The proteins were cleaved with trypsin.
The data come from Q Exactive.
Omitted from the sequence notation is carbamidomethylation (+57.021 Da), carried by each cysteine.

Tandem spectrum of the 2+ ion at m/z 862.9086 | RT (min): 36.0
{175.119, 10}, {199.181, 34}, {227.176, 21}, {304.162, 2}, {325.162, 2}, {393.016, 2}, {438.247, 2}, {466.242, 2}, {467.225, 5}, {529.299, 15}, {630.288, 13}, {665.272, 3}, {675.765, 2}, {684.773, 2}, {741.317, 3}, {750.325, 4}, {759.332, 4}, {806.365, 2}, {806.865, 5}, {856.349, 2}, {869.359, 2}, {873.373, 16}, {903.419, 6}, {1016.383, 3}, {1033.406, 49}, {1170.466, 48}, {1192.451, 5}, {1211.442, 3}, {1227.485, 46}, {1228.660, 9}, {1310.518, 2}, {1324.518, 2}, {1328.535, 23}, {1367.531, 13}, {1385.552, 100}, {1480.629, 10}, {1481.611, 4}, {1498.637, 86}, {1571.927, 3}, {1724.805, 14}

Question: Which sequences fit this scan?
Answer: IIIGTGHCNEYYER (prob. 99%)

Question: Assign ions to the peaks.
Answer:
ion	m/z
y11	1385.552
y12	1498.637
y7	1033.406
y8	1170.466
y9	1227.485
a2	199.181
y10	1328.535
b2	227.176
y6	873.373
p	1724.805
y4	630.288
y1	175.119
y12-H2O	1480.629
y3	467.225
y5	759.332
y12-NH3	1481.611
y7-NH3	1016.383
y5-H2O	741.317
y6-NH3	856.349
y10-H2O	1310.518
y2	304.162
y13++	806.365
y11-NH3++	684.773